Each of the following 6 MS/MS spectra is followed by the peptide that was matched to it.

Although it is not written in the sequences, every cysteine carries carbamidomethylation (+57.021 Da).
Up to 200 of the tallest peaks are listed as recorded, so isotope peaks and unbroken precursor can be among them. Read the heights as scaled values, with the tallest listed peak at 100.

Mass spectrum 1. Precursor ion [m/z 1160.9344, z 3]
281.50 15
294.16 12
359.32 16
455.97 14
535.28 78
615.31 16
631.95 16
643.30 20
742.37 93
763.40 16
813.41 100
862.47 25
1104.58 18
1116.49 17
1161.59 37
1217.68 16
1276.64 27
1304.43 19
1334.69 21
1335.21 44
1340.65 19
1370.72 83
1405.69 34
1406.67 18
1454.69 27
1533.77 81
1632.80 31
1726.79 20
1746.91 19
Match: GFMIGHVAPEAMVGGPIALVKEGDEIVIDTATSR
How sure: fairly high, 90%
Not ruled out: nothing close
Marked peaks: b8 813.41 | b7 742.37 | y14 1533.77 | y5 535.28 | y13 1405.69 | y12 1276.64 | b15 1454.69 | y8 862.47 | y26 2+ 1334.69 | b6 643.30 | b13 1340.65 | y10 1104.58 | a6 615.31 | y7 763.40

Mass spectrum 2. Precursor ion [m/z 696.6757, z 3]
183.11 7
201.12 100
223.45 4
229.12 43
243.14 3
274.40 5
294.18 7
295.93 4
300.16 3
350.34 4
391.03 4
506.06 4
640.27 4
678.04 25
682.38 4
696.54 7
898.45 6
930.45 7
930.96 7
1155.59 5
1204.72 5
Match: DLANQDYIEKTDSSITFK
How sure: fairly high, 90%
Not ruled out: nothing close
Marked peaks: a2 201.12 | b2 229.12 | y2 294.18 | y16 2+ 930.45 | y16 2+ M+1 930.96 | y8 898.45 | y10 1155.59 | y6 682.38 | int. IE 243.14 | b3 300.16

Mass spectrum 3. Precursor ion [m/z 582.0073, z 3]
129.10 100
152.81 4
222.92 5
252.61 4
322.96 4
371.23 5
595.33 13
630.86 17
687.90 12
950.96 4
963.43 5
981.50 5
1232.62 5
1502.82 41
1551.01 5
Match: LKELAAGSVVGTSSLRR
How sure: fairly high, 90%
Not ruled out: nothing close
Marked peaks: y15 1502.82 | y13 2+ 630.86 | y12 2+ 595.33 | b3 371.23

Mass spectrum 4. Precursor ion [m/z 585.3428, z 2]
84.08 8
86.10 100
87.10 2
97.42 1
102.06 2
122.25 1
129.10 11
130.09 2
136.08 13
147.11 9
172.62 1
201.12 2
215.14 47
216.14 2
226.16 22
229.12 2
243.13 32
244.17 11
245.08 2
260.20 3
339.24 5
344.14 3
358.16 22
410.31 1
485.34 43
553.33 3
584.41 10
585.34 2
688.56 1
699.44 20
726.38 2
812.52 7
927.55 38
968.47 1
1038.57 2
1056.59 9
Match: IEDIDVPKIK
How sure: high, 99%
Not ruled out: nothing close
Marked peaks: Imm-L/I 86.10 | a2 215.14 | y4 485.34 | y8 927.55 | b2 243.13 | b3 358.16 | int. PK 226.16 | y6 699.44 | y1-H2O 129.10 | y9 1056.59 | y1 147.11 | Imm-K-NH3 84.08 | y7 812.52 | int. PKI 339.24 | y2 260.20 | int. DID 344.14 | int. DI-CO 201.12 | y9-H2O 1038.57 | Imm-E 102.06 | Imm-L/I M+1 87.10 | y1-NH3 130.09 | int. ED 245.08 | precursor 2+ 585.34 | a2 M+1 216.14 | int. DI 229.12

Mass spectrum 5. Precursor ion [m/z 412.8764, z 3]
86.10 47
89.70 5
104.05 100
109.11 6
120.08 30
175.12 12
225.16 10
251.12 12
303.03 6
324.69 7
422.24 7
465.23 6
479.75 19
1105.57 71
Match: MFDNLRDGLR
How sure: fairly high, 90%
Not ruled out: nothing close
Marked peaks: Imm-M 104.05 | y9 1105.57 | Imm-L/I 86.10 | Imm-F 120.08 | y8 2+ 479.75 | y1 175.12 | a2 251.12 | y7 2+ 422.24

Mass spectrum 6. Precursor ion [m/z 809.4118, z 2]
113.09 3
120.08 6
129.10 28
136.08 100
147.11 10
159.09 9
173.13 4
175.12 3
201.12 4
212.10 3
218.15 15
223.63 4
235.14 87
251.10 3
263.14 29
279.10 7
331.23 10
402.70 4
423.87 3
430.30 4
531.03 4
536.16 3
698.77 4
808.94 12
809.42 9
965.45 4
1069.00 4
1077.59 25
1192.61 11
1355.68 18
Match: YVYDGDTFQVVLAK
How sure: high, 99%
Not ruled out: nothing close
Marked peaks: Imm-Y 136.08 | a2 235.14 | b2 263.14 | y1-H2O 129.10 | y10 1077.59 | y12 1355.68 | y2 218.15 | y11 1192.61 | y3 331.23 | y1 147.11 | int. YD 279.10 | Imm-F 120.08 | y4 430.30 | y2-NH3 201.12 | int. YD-CO 251.10

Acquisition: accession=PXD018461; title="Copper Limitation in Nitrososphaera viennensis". The sample analysed here came from Nitrososphaera viennensis EN76. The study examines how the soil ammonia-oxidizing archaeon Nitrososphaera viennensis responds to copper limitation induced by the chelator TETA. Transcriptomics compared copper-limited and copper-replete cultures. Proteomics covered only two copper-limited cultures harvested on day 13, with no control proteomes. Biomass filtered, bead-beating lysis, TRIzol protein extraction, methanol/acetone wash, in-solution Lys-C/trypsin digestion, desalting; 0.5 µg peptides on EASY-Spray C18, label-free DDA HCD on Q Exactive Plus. Cleavage enzyme: trypsin. The instrument used was Q Exactive Plus. Note that fragments of known charge are reported as if singly charged.